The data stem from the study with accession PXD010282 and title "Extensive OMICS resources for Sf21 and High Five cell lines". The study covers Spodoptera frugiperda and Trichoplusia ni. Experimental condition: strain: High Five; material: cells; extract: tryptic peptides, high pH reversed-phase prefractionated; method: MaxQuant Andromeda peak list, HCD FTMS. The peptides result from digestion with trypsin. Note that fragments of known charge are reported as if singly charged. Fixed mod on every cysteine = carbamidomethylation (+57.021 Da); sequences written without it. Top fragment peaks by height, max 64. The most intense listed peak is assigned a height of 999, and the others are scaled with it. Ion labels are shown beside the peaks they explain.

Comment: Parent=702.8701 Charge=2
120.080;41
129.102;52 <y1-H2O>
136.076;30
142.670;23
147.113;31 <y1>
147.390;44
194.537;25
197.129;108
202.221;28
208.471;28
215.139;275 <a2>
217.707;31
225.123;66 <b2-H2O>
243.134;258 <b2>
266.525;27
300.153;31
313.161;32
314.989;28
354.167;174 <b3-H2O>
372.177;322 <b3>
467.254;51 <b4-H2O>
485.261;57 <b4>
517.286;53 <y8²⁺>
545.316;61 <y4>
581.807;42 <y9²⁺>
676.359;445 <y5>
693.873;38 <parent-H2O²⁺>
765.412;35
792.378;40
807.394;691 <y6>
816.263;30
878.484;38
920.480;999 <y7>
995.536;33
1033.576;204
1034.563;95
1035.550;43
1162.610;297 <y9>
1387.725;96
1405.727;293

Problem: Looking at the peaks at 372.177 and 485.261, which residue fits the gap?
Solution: With a residue mass of 113.084, leucine or isoleucine (L/I) matches the gap of 113.084.

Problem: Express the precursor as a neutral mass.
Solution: Using (m/z − 1.00728) × 2, the mass is 1403.726 Da.

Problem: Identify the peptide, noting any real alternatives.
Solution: ELEILMMQNRK (prob. 99%)

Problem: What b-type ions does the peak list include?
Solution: b2, b3 and b4.

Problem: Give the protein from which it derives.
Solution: Large ribosomal subunit protein eL32 (RpL32, Q962T1, Spodoptera frugiperda), residues 83 to 93 (not unique: other genes encoding it, 1).